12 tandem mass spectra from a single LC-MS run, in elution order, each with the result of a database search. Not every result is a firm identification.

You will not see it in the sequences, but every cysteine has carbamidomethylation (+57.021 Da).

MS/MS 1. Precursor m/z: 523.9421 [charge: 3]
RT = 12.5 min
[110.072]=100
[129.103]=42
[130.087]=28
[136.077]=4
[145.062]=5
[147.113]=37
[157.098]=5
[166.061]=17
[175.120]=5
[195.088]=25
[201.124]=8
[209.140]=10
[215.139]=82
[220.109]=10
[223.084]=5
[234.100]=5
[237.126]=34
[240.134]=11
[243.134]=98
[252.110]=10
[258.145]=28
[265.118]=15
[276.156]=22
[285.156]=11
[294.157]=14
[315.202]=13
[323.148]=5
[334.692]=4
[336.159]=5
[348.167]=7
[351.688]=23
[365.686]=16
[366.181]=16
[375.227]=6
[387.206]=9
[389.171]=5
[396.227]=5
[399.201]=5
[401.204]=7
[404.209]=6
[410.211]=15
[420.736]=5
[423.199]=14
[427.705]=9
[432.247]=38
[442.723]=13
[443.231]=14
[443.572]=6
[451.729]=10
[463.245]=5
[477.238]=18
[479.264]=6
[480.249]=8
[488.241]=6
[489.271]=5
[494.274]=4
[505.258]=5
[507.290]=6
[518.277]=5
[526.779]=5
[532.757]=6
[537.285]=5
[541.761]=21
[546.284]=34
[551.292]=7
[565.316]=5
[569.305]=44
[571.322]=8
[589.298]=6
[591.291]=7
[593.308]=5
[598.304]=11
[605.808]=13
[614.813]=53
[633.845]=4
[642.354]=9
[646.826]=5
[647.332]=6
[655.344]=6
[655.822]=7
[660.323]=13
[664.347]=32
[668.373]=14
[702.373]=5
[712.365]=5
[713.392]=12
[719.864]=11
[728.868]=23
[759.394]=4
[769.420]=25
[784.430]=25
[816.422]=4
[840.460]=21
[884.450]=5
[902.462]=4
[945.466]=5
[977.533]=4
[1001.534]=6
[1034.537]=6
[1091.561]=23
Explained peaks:
147.11 → y1 +K
276.16 → y2 +E
375.23 → y3 +V
432.25 → y4 +G
569.31 → y5 +H
285.16 → y5++
668.37 → y6 +V
334.69 → y6++
769.42 → y7 +T
840.46 → y8 +A
420.74 → y8++
1034.54 → y10 +GH
1091.56 → y11 +G
546.28 → y11++
614.81 → y12++ +H
410.21 → y12+++
664.35 → y13++ +V
443.23 → y13+++
728.87 → y14++ +E
243.13 → b2 +IE
479.26 → b4 +VH
240.13 → b4++
593.31 → b6 +GG
365.69 → b7++ +H
401.20 → b8++ +A
451.73 → b9++ +T
598.30 → b12++ +VHG
712.37 → b14++ +VE
129.10 → y1-H2O
130.09 → y1-NH3
258.15 → y2-H2O
551.29 → y5-H2O
537.29 → y11-H2O++
605.81 → y12-H2O++
655.34 → y13-H2O++
719.86 → y14-H2O++
442.72 → b9-H2O++
589.30 → b12-H2O++
215.14 → a2
157.10 → int. GV
195.09 → int. HG
201.12 → int. TV
252.11 → int. HGG
294.16 → int. VHG
323.15 → int. GGHA
389.17 → int. HGGH
423.20 → int. EVHG
110.07 → imm(H)
Best match: IEVHGGHATVHGVEK - 99%
Further peaks fit a co-eluting peptide: TYAAAGQAPAK, charge 2, m/z 524.77; its peaks: b2 265.12, y3 315.20, y6 571.32, y7 642.35, y8 713.39, y9 784.43

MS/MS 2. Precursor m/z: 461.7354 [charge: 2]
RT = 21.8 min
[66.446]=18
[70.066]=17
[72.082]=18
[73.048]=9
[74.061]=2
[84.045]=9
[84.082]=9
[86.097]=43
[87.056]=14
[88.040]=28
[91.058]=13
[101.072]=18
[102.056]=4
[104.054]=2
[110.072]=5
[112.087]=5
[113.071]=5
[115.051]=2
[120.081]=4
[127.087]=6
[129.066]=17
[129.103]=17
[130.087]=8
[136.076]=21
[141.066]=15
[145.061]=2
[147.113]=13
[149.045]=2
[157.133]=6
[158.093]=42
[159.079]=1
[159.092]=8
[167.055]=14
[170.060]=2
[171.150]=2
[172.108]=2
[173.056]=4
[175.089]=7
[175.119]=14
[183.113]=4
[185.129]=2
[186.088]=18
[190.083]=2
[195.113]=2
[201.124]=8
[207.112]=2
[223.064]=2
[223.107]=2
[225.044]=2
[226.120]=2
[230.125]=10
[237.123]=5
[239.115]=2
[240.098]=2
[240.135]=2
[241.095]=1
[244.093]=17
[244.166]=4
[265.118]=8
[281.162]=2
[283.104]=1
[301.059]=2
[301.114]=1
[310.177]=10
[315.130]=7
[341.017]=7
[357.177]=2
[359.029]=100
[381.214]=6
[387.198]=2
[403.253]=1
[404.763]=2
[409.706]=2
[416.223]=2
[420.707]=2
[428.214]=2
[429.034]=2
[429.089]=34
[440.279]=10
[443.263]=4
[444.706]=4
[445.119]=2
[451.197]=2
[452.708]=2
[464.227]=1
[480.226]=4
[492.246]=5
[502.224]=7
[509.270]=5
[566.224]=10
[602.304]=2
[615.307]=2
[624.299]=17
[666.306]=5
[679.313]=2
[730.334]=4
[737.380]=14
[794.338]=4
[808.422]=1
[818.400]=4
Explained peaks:
147.11 → y1 +K
310.18 → y2 +Y
381.21 → y3 +A
509.27 → y4 +Q
624.30 → y5 +D
737.38 → y6 +L
808.42 → y7 +A
186.09 → b2 +NA
129.10 → y1-H2O
130.09 → y1-NH3
492.25 → y4-NH3
281.16 → b3-H2O
87.06 → a1
158.09 → a2
315.13 → int. DQA
428.21 → int. ALDQ
84.05 → imm(Q-NH3)
84.08 → imm(K-NH3)
86.10 → imm(L/I)
88.04 → imm(D)
101.07 → imm(Q)
136.08 → imm(Y)
Best match: NALDQAYK - 99%
Further peaks fit a co-eluting peptide: AGDLDEM(+15.99)R, charge 2, m/z 461.70; its peaks: b2 129.07, y1 175.12, b3 244.09, b4 357.18, y3 451.20, y4 566.22, y5 679.31, y6 794.34

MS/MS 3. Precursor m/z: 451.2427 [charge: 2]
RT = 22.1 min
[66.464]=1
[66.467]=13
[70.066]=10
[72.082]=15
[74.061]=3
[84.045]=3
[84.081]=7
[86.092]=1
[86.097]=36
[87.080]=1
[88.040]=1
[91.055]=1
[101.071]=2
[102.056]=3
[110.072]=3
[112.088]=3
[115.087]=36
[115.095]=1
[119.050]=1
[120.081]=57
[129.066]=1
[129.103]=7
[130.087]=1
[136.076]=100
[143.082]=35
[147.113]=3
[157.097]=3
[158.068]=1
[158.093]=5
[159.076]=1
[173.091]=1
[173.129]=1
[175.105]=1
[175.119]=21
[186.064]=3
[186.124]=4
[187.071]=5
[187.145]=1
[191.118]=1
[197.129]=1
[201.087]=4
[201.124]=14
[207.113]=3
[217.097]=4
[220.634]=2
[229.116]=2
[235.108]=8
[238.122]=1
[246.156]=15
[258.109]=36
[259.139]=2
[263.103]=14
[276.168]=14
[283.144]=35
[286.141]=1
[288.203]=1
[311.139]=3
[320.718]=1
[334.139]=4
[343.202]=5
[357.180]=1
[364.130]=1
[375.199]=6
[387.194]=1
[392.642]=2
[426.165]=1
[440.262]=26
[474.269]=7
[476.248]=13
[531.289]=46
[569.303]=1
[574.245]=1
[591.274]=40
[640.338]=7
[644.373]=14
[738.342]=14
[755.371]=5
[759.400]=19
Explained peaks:
175.12 → y1 +R
246.16 → y2 +A
375.20 → y3 +E
474.27 → y4 +V
531.29 → y5 +G
644.37 → y6 +L
759.40 → y7 +D
143.08 → b2 +AA
258.11 → b3 +D
158.09 → y1-NH3
115.09 → a2
286.14 → int. DLG
357.18 → int. ADLG
72.08 → imm(V)
84.05 → imm(E-H2O)
86.10 → imm(L/I)
88.04 → imm(D)
102.06 → imm(E)
112.09 → imm(R-NH3)
Best match: AADLGVEAR - 99%
Further peaks fit a co-eluting peptide: YFDAETR, charge 2, m/z 451.21; its peaks: y2 276.17, b2 311.14, b3 426.17, y4 476.25, y5 591.27, y6 738.34

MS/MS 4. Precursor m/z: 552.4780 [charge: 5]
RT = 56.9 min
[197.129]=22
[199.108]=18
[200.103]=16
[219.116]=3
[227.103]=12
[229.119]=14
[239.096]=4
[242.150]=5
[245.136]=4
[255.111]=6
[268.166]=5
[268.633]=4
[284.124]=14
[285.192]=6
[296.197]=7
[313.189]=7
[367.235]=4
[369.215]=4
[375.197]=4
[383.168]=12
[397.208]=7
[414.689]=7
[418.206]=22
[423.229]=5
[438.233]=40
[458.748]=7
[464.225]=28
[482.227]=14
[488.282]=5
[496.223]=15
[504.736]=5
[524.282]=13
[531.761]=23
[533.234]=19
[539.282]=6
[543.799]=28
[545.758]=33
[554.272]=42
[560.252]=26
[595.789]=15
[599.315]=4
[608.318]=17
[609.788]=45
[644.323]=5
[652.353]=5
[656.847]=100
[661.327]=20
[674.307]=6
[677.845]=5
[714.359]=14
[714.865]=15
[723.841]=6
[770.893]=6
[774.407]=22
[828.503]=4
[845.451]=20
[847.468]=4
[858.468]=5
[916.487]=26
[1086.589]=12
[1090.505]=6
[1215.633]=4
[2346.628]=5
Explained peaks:
418.21 → y3 +QDR
533.23 → y4 +D
661.33 → y5 +K
774.41 → y6 +L
845.45 → y7 +A
423.23 → y7++
916.49 → y8 +A
458.75 → y8++
1086.59 → y10 +GL
543.80 → y10++
1215.63 → y11 +E
608.32 → y11++
656.85 → y12++ +P
438.23 → y12+++
714.36 → y13++ +D
770.89 → y14++ +I
197.13 → b2 +VP
296.20 → b3 +V
367.24 → b4 +A
464.23 → b9++
1090.51 → b10 +Y
545.76 → b10++
609.79 → b11++ +Q
723.84 → b13++ +ID
599.32 → y11-H2O++
199.11 → int. PE-CO
227.10 → int. PE
229.12 → int. ID
242.15 → int. QI
268.17 → int. PVA
284.12 → int. PEG
313.19 → int. GLAA
397.21 → int. PEGL
539.28 → int. PEGLAA
714.87 → y13++ iso1
Best match: VPVAHHDGNYQIDPEGLAALKDQDR - 99%

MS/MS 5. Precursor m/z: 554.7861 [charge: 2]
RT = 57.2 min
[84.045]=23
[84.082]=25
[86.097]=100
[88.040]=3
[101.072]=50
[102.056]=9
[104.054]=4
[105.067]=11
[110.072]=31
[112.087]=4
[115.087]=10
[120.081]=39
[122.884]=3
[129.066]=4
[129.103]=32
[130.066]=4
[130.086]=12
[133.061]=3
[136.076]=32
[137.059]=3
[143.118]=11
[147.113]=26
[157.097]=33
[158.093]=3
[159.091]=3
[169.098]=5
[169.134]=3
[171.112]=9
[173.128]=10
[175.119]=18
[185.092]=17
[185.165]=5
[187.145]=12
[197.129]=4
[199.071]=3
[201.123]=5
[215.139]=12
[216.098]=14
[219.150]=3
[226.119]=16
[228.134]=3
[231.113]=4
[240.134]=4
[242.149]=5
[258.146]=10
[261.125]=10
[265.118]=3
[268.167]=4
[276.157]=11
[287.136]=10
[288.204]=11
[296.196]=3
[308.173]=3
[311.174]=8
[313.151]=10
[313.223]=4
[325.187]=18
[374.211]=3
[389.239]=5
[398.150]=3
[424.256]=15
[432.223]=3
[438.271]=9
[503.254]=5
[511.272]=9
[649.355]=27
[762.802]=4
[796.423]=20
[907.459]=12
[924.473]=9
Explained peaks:
147.11 → y1 +K
276.16 → y2 +E
389.24 → y3 +I
649.36 → y5 +PY
325.19 → y5++
796.42 → y6 +F
924.47 → y7 +Q
511.27 → y8++ +P
185.09 → b2 +SP
313.15 → b3 +Q
129.10 → y1-H2O
130.09 → y1-NH3
258.15 → y2-H2O
907.46 → y7-NH3
157.10 → a2
226.12 → int. PQ
261.13 → int. PY
374.21 → int. PYI
503.25 → int. PYIE
84.05 → imm(E-H2O)
84.08 → imm(K-NH3)
86.10 → imm(L/I)
101.07 → imm(Q)
102.06 → imm(E)
120.08 → imm(F)
136.08 → imm(Y)
Best match: SPQFPYIEK - 99%

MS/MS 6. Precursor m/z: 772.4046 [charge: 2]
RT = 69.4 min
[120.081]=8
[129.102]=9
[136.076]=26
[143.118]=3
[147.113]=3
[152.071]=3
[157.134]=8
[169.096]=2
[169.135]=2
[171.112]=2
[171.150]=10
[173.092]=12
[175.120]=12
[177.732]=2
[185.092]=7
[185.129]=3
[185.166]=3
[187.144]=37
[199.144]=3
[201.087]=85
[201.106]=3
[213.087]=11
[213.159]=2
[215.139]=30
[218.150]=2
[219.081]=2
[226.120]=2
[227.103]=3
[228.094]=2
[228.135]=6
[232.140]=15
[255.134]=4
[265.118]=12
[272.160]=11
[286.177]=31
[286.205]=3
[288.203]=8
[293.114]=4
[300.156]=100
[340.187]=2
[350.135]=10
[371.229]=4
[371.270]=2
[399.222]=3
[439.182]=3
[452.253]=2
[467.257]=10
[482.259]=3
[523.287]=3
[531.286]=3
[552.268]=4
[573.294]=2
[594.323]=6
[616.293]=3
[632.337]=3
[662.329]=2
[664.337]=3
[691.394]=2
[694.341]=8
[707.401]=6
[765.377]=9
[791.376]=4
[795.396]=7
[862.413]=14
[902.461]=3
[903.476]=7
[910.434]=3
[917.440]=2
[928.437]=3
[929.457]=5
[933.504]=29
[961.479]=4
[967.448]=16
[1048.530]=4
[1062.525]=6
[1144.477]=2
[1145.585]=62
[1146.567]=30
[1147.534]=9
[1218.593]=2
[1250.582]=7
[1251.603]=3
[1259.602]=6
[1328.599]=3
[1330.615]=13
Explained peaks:
147.11 → y1 +K
218.15 → y2 +A
452.25 → y4 +AY
523.29 → y5 +A
594.32 → y6 +A
707.40 → y7 +L
933.50 → y9 +PE
467.26 → y9++
1048.53 → y10 +D
1145.59 → y11 +P
573.29 → y11++
201.09 → b2 +AE
300.16 → b3 +V
399.22 → b4 +V
129.10 → y1-H2O
173.09 → a2
272.16 → a3
371.23 → a4
157.13 → int. LA-CO
171.15 → int. VV-CO
185.09 → int. PD-CO
185.13 → int. LA
199.14 → int. VV
213.09 → int. PD
227.10 → int. PE
340.19 → int. PEL
439.18 → int. PDPE
482.26 → int. PELAA
552.27 → int. PDPEL
136.08 → imm(Y)
Best match: AEVVPDPELAAAYAK - 99%

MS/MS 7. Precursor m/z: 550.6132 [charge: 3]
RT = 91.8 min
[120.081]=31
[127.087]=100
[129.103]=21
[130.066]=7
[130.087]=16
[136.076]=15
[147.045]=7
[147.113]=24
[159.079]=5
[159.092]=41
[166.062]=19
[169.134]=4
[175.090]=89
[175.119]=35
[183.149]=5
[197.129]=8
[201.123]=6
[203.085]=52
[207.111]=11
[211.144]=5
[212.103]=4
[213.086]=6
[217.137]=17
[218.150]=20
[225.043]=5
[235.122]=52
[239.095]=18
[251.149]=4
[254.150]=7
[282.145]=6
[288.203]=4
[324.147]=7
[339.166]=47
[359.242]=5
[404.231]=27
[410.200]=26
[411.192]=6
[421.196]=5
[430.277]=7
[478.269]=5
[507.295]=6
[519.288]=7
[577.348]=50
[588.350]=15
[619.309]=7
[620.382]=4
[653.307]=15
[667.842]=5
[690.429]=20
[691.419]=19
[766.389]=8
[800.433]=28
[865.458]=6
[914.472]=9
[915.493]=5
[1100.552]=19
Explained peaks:
147.11 → y1 +K
218.15 → y2 +A
404.23 → y3 +W
588.35 → y5 +AL
800.43 → y7 +PD
914.47 → y8 +N
1100.55 → y9 +W
619.31 → y10++ +H
667.84 → y11++ +P
203.09 → b2 +AM
129.10 → y1-H2O
130.09 → y1-NH3
201.12 → y2-NH3
175.09 → a2
421.20 → int. PHW
159.09 → imm(W)
Best match: AMLPHWNPDALWAK - 99%

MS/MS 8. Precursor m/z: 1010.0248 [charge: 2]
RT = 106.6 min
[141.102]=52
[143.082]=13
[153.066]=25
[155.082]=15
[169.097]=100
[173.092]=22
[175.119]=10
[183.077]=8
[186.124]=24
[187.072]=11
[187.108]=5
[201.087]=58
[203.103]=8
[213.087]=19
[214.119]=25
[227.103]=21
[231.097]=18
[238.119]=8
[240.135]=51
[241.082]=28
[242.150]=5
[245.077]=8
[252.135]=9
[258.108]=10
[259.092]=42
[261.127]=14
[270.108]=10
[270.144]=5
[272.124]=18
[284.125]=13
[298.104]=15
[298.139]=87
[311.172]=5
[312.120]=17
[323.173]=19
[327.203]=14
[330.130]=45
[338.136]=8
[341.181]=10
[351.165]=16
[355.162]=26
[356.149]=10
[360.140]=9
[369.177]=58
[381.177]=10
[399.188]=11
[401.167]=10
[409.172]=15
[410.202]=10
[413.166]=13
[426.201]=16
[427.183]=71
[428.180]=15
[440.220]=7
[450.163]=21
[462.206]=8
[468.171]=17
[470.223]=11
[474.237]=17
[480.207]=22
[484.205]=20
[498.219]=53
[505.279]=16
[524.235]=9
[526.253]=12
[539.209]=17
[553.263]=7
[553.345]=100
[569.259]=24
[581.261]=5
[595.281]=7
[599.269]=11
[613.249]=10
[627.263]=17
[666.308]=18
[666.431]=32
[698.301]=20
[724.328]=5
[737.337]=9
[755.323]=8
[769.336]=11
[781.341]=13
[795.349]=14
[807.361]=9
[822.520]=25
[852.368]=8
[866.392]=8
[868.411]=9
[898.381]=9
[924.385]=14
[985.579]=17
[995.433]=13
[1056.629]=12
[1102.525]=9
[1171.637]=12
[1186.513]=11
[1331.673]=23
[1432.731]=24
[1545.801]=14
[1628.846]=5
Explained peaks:
175.12 → y1 +R
553.35 → y5
666.43 → y6 +L
822.52 → y8 +GV
985.58 → y9 +Y
1056.63 → y10 +A
1171.64 → y11 +D
1331.67 → y12 +C
1432.73 → y13 +T
1545.80 → y14 +L
214.12 → b2 +NV
327.20 → b3 +I
474.24 → b4 +M(+15.99)
1628.85 → y15-CH4SO
186.12 → a2
Best match: NVIM(+15.99)LTCDAYGVLPPIAR - 99%

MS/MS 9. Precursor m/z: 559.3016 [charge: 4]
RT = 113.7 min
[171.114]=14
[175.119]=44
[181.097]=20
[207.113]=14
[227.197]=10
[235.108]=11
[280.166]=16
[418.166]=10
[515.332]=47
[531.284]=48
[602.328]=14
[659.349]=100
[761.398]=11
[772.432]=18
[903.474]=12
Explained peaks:
175.12 → y1 +R
531.28 → y5
602.33 → y6 +A
659.35 → y7 +G
772.43 → y8 +I
171.11 → int. GL
207.11 → int. AY-CO
235.11 → int. AY
Best match: GAYGLDGLYVGVPTVIGAGGIER - 60%; alternatively something unlisted - 40%

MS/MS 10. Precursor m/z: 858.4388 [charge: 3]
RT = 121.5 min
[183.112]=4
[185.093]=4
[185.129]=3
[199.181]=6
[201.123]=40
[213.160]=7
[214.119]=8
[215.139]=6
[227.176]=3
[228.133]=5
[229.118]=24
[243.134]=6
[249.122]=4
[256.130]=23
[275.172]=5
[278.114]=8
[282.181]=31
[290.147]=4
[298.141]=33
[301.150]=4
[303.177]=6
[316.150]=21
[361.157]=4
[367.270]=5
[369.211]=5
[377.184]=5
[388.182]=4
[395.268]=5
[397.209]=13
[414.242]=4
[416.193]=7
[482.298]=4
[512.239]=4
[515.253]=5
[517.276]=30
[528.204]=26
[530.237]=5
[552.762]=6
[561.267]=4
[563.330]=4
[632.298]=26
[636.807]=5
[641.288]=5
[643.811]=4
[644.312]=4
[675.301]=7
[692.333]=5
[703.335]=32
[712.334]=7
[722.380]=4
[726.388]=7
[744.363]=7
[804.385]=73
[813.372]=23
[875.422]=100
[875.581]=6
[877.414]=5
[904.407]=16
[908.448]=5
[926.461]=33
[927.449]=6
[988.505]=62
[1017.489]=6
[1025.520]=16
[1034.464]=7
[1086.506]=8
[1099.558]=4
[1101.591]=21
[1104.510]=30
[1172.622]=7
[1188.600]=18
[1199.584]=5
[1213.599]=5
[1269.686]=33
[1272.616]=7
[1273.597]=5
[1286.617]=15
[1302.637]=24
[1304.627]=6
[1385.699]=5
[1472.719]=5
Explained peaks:
290.15 → y2 +DR
517.28 → y4 +NI
632.30 → y5 +D
703.34 → y6 +A
804.39 → y7 +T
875.42 → y8 +A
988.51 → y9 +I
1101.59 → y10 +L
1172.62 → y11 +A
1269.69 → y12 +P
201.12 → b2 +SL
1104.51 → b10
1304.63 → b12 +LS
1472.72 → b14 +PA
726.39 → y14-H2O++
183.11 → b2-H2O
712.33 → b7-H2O
927.45 → b9-NH3
1086.51 → b10-H2O
1199.58 → b11-H2O
1286.62 → b12-H2O
185.09 → int. SP
185.13 → int. AL
199.18 → int. LI-CO
215.14 → int. TL
227.18 → int. LI
228.13 → int. NI
256.13 → int. SPA
282.18 → int. PAL
369.21 → int. LSPA
395.27 → int. PALI
416.19 → int. PGFN
530.24 → int. PGFNN
Best match: SLPGFNNTLCLSPALIATADNIDR - 99%
Further peaks fit a co-eluting peptide: DLSVNYVLTALHDADA, charge 2, m/z 858.93; its peaks: b2 229.12, b3 316.15, y5 528.20, y6 641.29, y8 813.37, y9 926.46, y10 1025.52, y12 1302.64

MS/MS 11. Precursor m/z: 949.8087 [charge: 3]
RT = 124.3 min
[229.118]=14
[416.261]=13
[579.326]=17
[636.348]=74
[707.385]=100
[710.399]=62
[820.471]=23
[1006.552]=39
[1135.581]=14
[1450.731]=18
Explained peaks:
416.26 → y4
579.33 → y5 +Y
636.35 → y6 +G
707.39 → y7 +A
820.47 → y8 +L
1006.55 → y9 +W
1135.58 → y10 +E
1450.73 → y13 +SDL
710.40 → b7
229.12 → int. DL
Best match: LAAGHFLPPGSDAYSDLEWLAGYGALR - 90%

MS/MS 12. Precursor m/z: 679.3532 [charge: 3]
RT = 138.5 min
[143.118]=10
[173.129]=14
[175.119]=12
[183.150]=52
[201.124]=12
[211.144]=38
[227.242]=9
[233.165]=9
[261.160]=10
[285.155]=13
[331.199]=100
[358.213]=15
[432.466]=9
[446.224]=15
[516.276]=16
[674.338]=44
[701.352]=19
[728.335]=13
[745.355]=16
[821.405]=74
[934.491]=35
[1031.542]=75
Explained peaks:
331.20 → y3 +PSK
446.22 → y4 +D
674.34 → y6 +LD
821.41 → y7 +F
934.49 → y8 +L
1031.54 → y9 +P
516.28 → y9++
201.12 → b2 +VT
745.36 → b7
728.34 → b7-NH3
173.13 → a2
183.15 → int. PL-CO
211.14 → int. PL
233.17 → int. LF-CO
261.16 → int. LF
285.16 → int. LNG
358.21 → int. LFP
701.35 → int. PLFLDD
Best match: VTEMLNGLFPLFLDDPSK - 90%

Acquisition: The sample originates from Paracoccus denitrificans PD1222. The sample: strain: PD1222; material: cells; time: mid-exponential phase; extract: SDS lysate, tryptic peptides (SP3). The digestion used trypsin. Spectrometer: Q Exactive.